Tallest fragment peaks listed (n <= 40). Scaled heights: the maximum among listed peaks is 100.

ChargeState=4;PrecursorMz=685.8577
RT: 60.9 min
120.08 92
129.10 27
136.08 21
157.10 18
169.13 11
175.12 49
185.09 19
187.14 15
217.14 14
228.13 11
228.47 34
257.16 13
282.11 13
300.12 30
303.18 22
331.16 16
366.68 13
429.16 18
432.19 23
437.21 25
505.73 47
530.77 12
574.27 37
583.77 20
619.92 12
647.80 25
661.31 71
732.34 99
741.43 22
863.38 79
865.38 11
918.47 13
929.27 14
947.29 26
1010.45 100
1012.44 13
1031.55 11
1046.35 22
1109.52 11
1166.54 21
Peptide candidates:
1. MLRSPTLYGISHDDLKGDPLLDQR	60%
Precursor neutral mass: 2739.402 Da
Identified fragments: 175.12 [y1], 303.18 [y2], 741.43 [y6], 217.14 [a2], 136.08 [Y immonium]

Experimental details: The sample comes from Homo sapiens. Sample conditions: strain: HEK-293T; material: nuclear extract; extract: mNeonGreen-Trap immunoprecipitation. The proteins were cleaved with trypsin. The spectra come from Orbitrap Exploris 480, and fragmentation was by HCD.